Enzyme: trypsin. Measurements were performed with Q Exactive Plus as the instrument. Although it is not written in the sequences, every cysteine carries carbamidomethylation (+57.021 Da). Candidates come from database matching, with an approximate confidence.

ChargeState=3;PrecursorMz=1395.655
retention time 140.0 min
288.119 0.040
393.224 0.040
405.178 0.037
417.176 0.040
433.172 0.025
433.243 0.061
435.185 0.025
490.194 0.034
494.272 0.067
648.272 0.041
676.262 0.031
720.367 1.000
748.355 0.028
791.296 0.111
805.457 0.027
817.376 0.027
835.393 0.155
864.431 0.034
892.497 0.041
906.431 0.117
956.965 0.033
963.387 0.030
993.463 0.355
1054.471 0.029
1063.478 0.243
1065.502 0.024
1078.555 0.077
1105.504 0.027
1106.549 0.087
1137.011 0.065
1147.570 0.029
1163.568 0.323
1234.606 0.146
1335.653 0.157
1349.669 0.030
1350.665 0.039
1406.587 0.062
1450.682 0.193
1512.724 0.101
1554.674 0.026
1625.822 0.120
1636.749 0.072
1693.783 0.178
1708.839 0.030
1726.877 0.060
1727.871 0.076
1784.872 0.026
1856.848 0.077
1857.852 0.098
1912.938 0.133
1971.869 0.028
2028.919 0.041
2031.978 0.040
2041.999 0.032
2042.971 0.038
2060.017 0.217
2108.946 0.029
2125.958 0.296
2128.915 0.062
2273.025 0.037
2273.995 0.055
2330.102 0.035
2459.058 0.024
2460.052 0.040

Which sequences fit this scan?
VKYLGPFSGESPSYLTGEFPGDYGWDTAGLSADPETFAR 0.99

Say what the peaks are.
288.119 int. TGE, 393.224 y3, 417.176 int. FPGD, 433.172 int. PGDY, 435.185 int. SPSY, 490.194 int. PGDYG, 494.272 y4, 720.367 y6, 748.355 b14-17^2, 805.457 b7, 817.376 y7-18, 835.393 y7, 892.497 b8, 906.431 y8, 956.965 b18^2, 993.463 y9, 1054.471 y20-18^2, 1063.478 y20^2, 1078.555 b10, 1106.549 y10, 1137.011 y21^2, 1147.570 b11-18, 1163.568 y11, 1234.606 y12, 1335.653 y13, 1349.669 b13, 1350.665 b13 M+1, 1450.682 y14, 1512.724 b14, 1625.822 b15, 1636.749 y15, 1693.783 y16, 1726.877 b16, 1727.871 b16 M+1, 1856.848 y17, 1857.852 y17 M+1, 1912.938 b18, 1971.869 y18, 2041.999 b19-18, 2042.971 b19-17, 2060.017 b19, 2125.958 y20, 2273.025 y21, 2459.058 y23, 2460.052 y23 M+1